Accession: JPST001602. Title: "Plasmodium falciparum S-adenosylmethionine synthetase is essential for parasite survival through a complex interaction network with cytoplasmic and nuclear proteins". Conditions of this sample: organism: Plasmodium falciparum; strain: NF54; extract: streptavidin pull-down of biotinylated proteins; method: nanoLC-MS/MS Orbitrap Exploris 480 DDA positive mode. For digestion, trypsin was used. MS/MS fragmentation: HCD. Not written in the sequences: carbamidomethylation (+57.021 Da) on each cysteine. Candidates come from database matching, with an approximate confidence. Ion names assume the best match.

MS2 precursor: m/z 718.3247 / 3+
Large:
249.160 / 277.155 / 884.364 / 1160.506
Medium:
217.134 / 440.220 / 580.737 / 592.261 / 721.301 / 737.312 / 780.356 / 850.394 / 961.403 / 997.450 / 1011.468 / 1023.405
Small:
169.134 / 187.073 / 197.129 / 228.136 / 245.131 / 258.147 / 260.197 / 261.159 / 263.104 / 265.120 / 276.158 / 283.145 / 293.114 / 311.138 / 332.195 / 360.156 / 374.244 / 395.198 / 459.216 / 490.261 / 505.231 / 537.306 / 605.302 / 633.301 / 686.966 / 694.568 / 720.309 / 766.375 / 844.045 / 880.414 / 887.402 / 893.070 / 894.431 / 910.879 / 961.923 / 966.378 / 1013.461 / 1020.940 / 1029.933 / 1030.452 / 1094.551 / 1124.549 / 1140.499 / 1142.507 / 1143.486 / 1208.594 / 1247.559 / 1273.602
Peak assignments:
  260.197 y2 +IK
  374.244 y3 +N
  537.306 y4 +Y
  766.375 y6 +ND
  880.414 y7 +N
  1011.468 y8 +M
  1140.499 y9 +E
  459.216 b4
  737.312 b6 +YD
  850.394 b7 +I
  1013.461 b8 +Y
  1142.507 b9 +E
  360.156 b6-H2O^2
Leading candidate: KQDSYDIYEMNNDYNIK (confidence 99%)
Mods: none | Formula: C93H137N23O34S | Precursor mass error: +4.8 ppm